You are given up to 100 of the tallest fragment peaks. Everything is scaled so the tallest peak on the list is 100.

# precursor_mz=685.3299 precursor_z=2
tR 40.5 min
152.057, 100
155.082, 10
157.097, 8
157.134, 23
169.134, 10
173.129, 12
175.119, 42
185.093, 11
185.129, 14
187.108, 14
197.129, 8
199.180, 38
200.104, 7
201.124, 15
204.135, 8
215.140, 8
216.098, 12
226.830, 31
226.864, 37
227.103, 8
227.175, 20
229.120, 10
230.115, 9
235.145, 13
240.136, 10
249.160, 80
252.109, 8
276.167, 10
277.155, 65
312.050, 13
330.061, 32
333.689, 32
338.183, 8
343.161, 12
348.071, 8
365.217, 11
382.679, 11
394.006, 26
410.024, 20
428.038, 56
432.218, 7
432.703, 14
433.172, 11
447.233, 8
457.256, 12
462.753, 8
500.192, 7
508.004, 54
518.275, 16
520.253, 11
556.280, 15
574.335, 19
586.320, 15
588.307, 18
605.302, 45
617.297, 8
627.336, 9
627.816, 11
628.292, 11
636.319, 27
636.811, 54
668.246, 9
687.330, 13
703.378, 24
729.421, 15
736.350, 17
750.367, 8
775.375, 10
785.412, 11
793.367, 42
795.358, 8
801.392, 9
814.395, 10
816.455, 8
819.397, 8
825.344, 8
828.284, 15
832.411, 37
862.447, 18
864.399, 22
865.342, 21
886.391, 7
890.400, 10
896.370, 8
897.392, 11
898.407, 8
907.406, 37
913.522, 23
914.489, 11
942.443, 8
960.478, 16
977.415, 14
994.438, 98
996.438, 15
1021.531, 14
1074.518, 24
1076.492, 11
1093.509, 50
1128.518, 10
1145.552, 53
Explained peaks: 175.119 y1 +R | 276.167 y2 +T | 447.233 y4 +GN | 518.275 y5 +A | 605.302 y6 +S | 736.350 y7 +M | 793.367 y8 +G | 907.406 y9 +N | 994.438 y10 +S | 1093.509 y11 +V | 277.155 b2 +LY | 977.415 y10-NH3 | 617.297 b6-NH3 | 1076.492 b11-H2O | 249.160 a2 | 216.098 internal SAG
What it could be:
1. LYVSNGMSAGNTR (99%)
PTMs: none | Molecular formula: C56H92N18O20S | Cleavages seen: 10 of 12 | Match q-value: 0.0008 | Protein: Ribosomal protein S12 methylthiotransferase accessory factor YcaO (ycaO, P75838) | Residues: 177-189 | Neutral mass: 1368.645 Da

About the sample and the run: The origin of the sample is Escherichia coli. Proteins were cut into peptides with trypsin. The data were collected using HCD fragmentation.